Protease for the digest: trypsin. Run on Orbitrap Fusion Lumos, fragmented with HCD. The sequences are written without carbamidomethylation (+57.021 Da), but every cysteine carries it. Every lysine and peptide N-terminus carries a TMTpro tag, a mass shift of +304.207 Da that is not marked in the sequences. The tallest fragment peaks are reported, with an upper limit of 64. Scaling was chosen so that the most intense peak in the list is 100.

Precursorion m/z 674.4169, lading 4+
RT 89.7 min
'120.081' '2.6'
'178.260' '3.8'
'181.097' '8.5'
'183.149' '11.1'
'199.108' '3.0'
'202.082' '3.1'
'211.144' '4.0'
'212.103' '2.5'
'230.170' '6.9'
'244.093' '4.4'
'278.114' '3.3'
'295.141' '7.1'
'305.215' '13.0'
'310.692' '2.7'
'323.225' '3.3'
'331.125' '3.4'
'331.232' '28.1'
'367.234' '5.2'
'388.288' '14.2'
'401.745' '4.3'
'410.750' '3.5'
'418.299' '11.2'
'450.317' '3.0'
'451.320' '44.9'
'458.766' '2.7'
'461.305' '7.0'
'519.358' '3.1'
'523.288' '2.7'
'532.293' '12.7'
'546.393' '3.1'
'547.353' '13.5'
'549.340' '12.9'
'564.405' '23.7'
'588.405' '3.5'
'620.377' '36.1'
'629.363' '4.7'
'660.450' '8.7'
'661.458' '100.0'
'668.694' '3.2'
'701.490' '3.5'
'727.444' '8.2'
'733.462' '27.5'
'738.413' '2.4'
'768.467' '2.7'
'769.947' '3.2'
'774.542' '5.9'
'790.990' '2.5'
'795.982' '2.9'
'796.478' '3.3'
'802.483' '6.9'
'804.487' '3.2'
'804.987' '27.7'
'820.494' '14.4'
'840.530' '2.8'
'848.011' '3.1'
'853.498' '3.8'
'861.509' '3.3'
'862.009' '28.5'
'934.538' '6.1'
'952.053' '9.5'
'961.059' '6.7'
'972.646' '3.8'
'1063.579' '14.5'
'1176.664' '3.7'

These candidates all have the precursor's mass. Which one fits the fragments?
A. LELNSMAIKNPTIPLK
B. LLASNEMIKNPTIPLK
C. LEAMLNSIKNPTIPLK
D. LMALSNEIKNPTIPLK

D = LMALSNEIKNPTIPLK.

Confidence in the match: 99%
Ions assigned: y1 (451.320), y2 (564.405), y3 (661.458), y3²⁺ (331.232), y4 (774.542), y6 (972.646), b1 (418.299), b2 (549.340), b3 (620.377), b4 (733.462), b5 (820.494), b6 (934.538), b7 (1063.579), b8 (1176.664), b9²⁺ (804.987), b10²⁺ (862.009), b12²⁺ (961.059), y2-H2O (546.393), b5-H2O (802.483), b9-H2O²⁺ (795.982), b9-NH3²⁺ (796.478), b10-NH3²⁺ (853.498), b12-H2O²⁺ (952.053), int. PT-H2O (181.097), int. IP-CO (183.149), int. PT (199.108), int. SN (202.082), int. IP (211.144), int. NP (212.103), int. NE (244.093), int. SNE (331.125), int. KN-CO (519.358), int. KN (547.353), whole tag (305.215)